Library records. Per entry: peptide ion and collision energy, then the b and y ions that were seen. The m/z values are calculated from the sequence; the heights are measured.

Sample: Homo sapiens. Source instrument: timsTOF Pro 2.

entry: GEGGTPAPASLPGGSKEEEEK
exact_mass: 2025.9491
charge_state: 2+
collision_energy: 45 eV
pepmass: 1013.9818
Mz: [405.198,570.252,667.305,738.342,791.378,938.458,992.453,1089.506]
h: [804,517,976,253,896,999,655,746]
annotation: ["y(3)","b(7)","b(8)","b(9)","y(6)","b(11)","y(9)","y(10)"]

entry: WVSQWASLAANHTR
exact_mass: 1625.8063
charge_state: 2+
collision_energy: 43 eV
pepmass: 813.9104
Mz: [373.187,413.226,501.246,527.268,598.306,669.343,687.325,758.362,782.427,845.394,869.459,940.496,958.478,1126.575,1254.634,1341.666]
h: [530,999,548,414,743,530,493,957,731,432,396,402,317,481,384,591]
annotation: ["b(3)","y(3)","b(4)","y(4)","y(5)","y(6)","b(5)","b(6)","y(7)","b(7)","y(8)","y(9)","b(8)","y(10)","y(11)","y(12)"]

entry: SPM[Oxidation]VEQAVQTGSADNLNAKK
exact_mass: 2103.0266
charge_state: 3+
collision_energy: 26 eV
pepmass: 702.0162
Mz: [509.270,802.442,873.479,979.468,1087.509]
h: [999,475,599,626,680]
annotation: ["y(10)^2","y(7)","y(8)","b(19)^2","b(10)"]

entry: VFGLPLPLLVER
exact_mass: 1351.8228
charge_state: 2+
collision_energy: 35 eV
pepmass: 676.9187
Mz: [247.144,304.162,304.166,417.250,516.314,629.398,726.451,839.535,936.588,1106.693]
h: [251,595,378,277,280,263,320,251,999,170]
annotation: ["b(2)","y(2)","b(3)","b(4)","y(4)","y(5)","y(6)","y(7)","y(8)","y(10)"]

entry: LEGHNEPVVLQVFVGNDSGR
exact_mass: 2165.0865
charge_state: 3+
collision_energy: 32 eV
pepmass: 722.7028
Mz: [434.199,488.248,544.790,548.242,605.264,608.820,658.354,704.332,851.401,876.421,975.489,1078.528,1088.573,1191.612]
h: [757,785,278,935,692,999,814,828,735,763,328,442,464,442]
annotation: ["y(4)","b(9)^2","b(10)^2","y(5)","y(6)","b(11)^2","b(12)^2","y(7)","y(8)","b(8)","b(9)","y(10)","b(10)","y(11)"]

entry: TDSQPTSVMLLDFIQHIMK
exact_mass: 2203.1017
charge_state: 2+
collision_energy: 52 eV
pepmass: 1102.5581
Mz: [432.173,528.296,717.305,816.373,947.414,1031.534,1144.618,1257.702]
h: [637,999,502,339,339,502,251,514]
annotation: ["b(4)","y(4)","b(7)","b(8)","b(9)","y(8)","y(9)","y(10)"]

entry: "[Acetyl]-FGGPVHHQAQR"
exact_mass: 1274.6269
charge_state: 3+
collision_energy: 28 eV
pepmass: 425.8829
Mz: [319.158,320.170,374.215,388.699,451.717,502.273,543.781,639.332,776.391,875.459,972.512]
h: [282,293,691,208,452,999,348,563,194,134,69]
annotation: ["b(6)^2","y(5)^2","y(3)","y(6)^2","b(8)^2","y(4)","y(10)^2","y(5)","y(6)","y(7)","y(8)"]

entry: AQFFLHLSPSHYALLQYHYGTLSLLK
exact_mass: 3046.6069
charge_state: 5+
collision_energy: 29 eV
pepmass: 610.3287
Mz: [260.197,347.171,373.281,460.313,472.753,494.240,516.298,564.795,573.397,597.830,607.324,633.325,661.859,674.445,714.857,718.401,731.466,744.383,750.375,774.943,806.917,810.461,863.459,891.993,894.529,960.523,1031.588,1052.565,1096.081,1128.584,1152.623,1194.652,1294.658,1322.710,1338.174,1394.716]
h: [468,437,626,482,547,147,573,336,388,569,916,468,630,464,720,679,784,283,731,618,328,999,486,490,580,370,155,332,532,445,456,207,328,332,407,87]
annotation: ["y(2)","b(3)","y(3)","y(4)","b(8)^2","b(4)","y(9)^2","b(10)^2","y(5)","y(10)^2","b(5)","b(11)^2","y(11)^2","y(6)","b(12)^2","y(12)^2","y(7)","b(6)","b(13)^2","y(13)^2","b(14)^2","y(14)^2","b(15)^2","y(15)^2","y(8)","y(16)^2","y(9)","y(18)^2","y(19)^2","b(10)","y(20)^2","y(10)","b(22)^2","y(11)","b(23)^2","b(24)^2"]

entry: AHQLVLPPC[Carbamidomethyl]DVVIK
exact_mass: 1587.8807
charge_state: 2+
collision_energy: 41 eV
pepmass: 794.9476
Mz: [260.197,337.162,359.265,450.246,549.314,662.398,830.444,927.497,1016.535,1040.581,1131.562,1139.649,1380.792]
h: [473,549,579,999,654,789,380,736,719,415,321,146,596]
annotation: ["y(2)","b(3)","y(3)","b(4)","b(5)","b(6)","y(7)","y(8)","b(9)","y(9)","b(10)","y(10)","y(12)"]

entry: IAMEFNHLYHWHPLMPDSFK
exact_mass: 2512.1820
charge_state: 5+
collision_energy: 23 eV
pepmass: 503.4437
Mz: [294.181,297.150,381.213,445.212,467.739,496.240,536.268,593.293,629.308,706.323,721.837,724.333,779.369,790.367,835.911,837.417,838.893,904.440,934.470,1066.995]
h: [269,466,315,264,539,248,76,999,40,136,262,277,225,183,334,273,199,210,183,164]
annotation: ["y(2)","y(5)^2","y(3)","b(4)","y(8)^2","y(4)","y(9)^2","y(5)","y(10)^2","b(6)","b(11)^2","y(6)","y(12)^2","b(12)^2","y(13)^2","y(7)","b(13)^2","y(14)^2","y(8)","b(17)^2"]

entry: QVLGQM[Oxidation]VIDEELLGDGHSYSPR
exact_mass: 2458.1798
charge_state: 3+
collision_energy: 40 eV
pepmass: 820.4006
Mz: [398.240,402.193,488.218,609.299,665.823,746.358,772.402,803.379,844.400,885.486,893.934,967.452,975.428,1059.992,1088.512,1116.534,1201.596]
h: [878,883,616,530,580,399,212,858,469,50,429,192,590,611,999,585,282]
annotation: ["b(4)","y(7)^2","y(9)^2","y(5)","y(12)^2","y(6)","b(7)","y(7)","y(15)^2","b(8)","y(16)^2","y(17)^2","y(9)","y(19)^2","y(10)","y(20)^2","y(11)"]

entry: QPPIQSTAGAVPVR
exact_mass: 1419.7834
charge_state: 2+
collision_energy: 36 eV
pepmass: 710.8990
Mz: [274.187,323.171,371.240,436.255,470.309,541.346,564.314,598.367,669.404,770.452,857.484,985.543,1098.627,1195.679]
h: [526,459,999,222,480,124,498,540,452,561,770,201,215,402]
annotation: ["y(2)","b(3)","y(3)","b(4)","y(4)","y(5)","b(5)","y(6)","y(7)","y(8)","y(9)","y(10)","y(11)","y(12)"]